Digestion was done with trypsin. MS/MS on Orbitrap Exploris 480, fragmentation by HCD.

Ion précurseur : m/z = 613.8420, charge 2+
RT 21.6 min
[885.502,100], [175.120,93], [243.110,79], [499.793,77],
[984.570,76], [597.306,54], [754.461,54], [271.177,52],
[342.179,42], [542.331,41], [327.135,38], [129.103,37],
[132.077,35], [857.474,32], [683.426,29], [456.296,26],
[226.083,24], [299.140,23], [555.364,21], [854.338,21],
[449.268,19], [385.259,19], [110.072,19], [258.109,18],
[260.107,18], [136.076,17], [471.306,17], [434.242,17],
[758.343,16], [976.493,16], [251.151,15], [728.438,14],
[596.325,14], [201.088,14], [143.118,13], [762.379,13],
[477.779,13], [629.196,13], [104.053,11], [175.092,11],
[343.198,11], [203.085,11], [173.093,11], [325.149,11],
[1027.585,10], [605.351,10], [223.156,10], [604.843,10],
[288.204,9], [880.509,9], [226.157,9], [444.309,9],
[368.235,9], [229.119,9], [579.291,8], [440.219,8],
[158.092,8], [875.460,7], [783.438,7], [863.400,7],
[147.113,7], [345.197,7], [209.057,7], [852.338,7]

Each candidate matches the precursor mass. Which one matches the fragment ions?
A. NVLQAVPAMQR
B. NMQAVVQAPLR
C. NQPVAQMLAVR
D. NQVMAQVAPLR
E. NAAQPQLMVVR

NQVMAQVAPLR (D). Matches (b and y ions) = 1 for A, 5 for B, 3 for C, 11 for D and 1 for E.

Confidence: 0.99
Explained peaks:
175.120  y1+
288.204  y2+
385.259  y3+
456.296  y4+
555.364  y5+
683.426  y6+
754.461  y7+
885.502  y8+
984.570  y9+
243.110  b2+
342.179  b3+
158.092  y1-NH3+
271.177  y2-NH3+
368.235  y3-NH3+
226.083  b2-NH3+
325.149  b3-NH3+
175.092  MA-CO internal
203.085  MA internal
104.053  M immonium